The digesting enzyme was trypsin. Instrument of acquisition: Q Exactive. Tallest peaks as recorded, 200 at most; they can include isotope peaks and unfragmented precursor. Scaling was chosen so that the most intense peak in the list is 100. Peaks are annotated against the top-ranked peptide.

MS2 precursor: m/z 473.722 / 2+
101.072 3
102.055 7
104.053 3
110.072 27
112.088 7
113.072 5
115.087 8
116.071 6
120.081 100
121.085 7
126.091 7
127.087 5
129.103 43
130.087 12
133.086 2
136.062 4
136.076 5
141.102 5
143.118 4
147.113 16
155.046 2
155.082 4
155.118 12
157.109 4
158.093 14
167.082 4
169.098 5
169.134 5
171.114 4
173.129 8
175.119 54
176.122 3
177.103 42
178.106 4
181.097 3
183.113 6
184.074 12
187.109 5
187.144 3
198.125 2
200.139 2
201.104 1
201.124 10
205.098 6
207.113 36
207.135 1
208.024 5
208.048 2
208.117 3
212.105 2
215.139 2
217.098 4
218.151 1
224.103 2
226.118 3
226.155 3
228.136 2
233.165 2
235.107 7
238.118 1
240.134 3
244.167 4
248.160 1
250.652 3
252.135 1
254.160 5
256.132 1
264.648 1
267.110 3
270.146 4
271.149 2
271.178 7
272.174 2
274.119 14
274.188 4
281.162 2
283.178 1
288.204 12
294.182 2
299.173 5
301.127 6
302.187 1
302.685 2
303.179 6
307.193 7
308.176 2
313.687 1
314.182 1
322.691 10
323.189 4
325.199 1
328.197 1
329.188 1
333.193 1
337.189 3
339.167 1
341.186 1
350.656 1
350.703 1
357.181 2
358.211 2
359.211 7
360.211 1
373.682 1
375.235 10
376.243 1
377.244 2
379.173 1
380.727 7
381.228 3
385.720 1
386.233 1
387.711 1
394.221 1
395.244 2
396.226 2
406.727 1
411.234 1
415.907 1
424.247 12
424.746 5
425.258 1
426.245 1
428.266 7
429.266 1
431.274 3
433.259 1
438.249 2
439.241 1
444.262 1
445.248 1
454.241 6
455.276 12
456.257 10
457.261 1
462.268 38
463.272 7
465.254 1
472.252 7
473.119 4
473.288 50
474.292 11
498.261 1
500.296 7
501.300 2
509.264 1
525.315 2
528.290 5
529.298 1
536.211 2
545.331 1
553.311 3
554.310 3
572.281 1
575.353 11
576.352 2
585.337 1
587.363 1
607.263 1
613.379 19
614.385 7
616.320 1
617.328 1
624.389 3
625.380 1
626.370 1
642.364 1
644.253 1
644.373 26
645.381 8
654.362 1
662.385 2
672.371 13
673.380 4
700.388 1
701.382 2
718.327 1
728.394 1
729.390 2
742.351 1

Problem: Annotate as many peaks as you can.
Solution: y1 175.119, y2 288.204, y3 375.235, y4 462.268, y5 575.353, y6 742.351, b2 205.098, y1-H2O 157.109, y1-NH3 158.093, y2-NH3 271.178, y3-NH3 358.211, y4-H2O 444.262, y6-H3PO4 644.373, y6-H3PO4 2+ 322.691, y7-H3PO4 2+ 396.226, b3-H3PO4 274.119, a2 177.103, int. LS-CO 173.129, int. LS-H2O 183.113, int. LS 201.124, imm(R-NH3) 112.088, imm(F) 120.081, imm(F) iso1 121.085, y1 iso1 176.122, a2 iso1 178.106, y4 iso1 463.272, y5 iso1 576.352, y6-H3PO4 iso1 645.381

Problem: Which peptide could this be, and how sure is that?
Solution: GFS(ph)LSSLR
P(correct): 99%
Next best: none